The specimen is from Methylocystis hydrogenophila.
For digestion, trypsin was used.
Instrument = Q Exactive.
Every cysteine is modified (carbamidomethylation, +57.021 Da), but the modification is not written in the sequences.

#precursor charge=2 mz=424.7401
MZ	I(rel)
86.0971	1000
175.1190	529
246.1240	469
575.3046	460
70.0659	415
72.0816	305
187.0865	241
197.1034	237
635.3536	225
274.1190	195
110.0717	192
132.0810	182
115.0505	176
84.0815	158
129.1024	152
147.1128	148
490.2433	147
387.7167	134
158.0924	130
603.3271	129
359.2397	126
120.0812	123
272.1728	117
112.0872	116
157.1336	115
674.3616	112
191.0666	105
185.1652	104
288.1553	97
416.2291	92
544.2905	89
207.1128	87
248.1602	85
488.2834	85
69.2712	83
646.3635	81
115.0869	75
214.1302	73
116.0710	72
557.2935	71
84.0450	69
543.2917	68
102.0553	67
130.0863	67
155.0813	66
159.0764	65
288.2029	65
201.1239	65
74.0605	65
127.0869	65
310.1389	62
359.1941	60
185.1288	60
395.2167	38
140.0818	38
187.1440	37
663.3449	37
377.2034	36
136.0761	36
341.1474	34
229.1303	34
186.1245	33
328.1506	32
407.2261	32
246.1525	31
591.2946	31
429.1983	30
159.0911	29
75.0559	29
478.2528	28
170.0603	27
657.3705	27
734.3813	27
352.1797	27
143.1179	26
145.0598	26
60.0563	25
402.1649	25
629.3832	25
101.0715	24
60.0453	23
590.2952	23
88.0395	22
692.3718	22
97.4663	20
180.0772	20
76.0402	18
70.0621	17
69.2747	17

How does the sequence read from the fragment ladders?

With a charge of 2+, the precursor at m/z 424.7401 amounts to 847.466 Da as a neutral molecule.

y-ion series, C-terminus onward, starting at 19.018 (water plus a proton):
y1 175.1190: +156.1012 = R
y2 246.1525: +71.0335 = A
y3 359.2397: +113.0872 = L/I
y4 488.2834: +129.0437 = E
y5 635.3536: +147.0702 = F
Last y ion to whole peptide (MH+): 213.12 = a mass that would fit G + R, or N + V

b fragments, read from the N-terminus, starting with one proton (1.007):
b2 214.1302: +213.1229 = a mass that would fit G + R, or N + V
b4 490.2433: +276.1131 = a mass that would fit E + F
b5 603.3271: +113.0838 = L/I
b6 674.3616: +71.0345 = A
Step from the last b ion to MH+ less water: 156.10 = R

What the steps support is <gap 213.1229>FELAR; they leave the rest open. Leu and Ile weigh the same, so both are written L.

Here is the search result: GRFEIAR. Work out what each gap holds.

GR weighs 213.123, for the gap of 213.1229.
Total: 847.466 Da calculated, 847.466 Da from the precursor.

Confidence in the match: good, 95%
Fragment assignments:
y1	175.1190
y2	246.1525
y3	359.2397
y4	488.2834
y5	635.3536
b2	214.1302
b4	490.2433
b5	603.3271
b6	674.3616
y1-NH3	158.0924
y2-NH3	229.1303
y6-NH3(2+)	387.7167
b2-NH3	197.1034
a6	646.3635
parent-NH3(2+)	416.2291
Imm-E-H2O	84.0450
Imm-L/I	86.0971
Imm-E	102.0553
Imm-R-NH3	112.0872
Imm-F	120.0812